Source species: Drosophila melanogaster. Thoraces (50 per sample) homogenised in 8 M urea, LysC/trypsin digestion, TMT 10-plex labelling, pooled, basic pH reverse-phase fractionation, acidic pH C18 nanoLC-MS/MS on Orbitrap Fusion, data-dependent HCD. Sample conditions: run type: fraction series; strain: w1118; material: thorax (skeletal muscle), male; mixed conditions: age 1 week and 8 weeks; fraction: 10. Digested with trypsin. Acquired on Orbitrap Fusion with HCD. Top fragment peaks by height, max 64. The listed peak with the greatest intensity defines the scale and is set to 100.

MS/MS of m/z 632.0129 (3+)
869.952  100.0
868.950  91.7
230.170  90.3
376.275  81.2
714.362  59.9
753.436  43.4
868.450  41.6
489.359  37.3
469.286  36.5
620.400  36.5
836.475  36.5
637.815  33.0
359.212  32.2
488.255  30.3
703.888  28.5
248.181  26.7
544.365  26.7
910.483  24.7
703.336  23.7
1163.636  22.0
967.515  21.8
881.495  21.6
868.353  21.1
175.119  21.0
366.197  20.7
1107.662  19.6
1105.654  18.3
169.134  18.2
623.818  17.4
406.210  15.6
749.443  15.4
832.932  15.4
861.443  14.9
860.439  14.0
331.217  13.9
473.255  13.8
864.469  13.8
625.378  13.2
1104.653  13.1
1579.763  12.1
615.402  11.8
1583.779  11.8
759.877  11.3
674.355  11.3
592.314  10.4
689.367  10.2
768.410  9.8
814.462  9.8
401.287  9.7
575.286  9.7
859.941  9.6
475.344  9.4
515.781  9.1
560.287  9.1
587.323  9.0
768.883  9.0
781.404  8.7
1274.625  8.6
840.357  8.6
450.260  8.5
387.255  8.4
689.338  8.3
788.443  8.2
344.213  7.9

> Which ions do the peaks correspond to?
376.275 (y1+) | 489.359 (y2+) | 620.400 (y3+) | 749.443 (y4+) | 836.475 (y5+) | 967.515 (y6+) | 1163.636 (y8+) | 703.888 (y10++) | 768.410 (y11++) | 359.212 (b1+) | 488.255 (b2+) | 575.286 (b3+) | 366.197 (b4++) | 1274.625 (b9+) | 637.815 (b9++) | 703.336 (b10++) | 759.877 (b11++) | 714.362 (b4-NH3+) | 406.210 (b5-NH3++) | 910.483 (b6-NH3+) | 331.217 (a1+) | 230.170 (cleaved tag)

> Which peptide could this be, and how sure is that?
[TMT6plex]-EESRPVMSEMIK[TMT6plex] (prob. 0.99)

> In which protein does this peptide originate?
GH10454p (Dmel\CG10562, Q961Q8), residues 189 to 200.

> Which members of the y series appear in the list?
y1, y2, y3, y4, y5, y6, y8, y10 and y11.

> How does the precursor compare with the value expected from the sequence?
The m/z should be 632.0108 in theory, so the error is +3.3 ppm.

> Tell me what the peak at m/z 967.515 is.
The m/z 967.515 peak is y6+, meaning the last 6 residues (MSEMIK), charge 1+.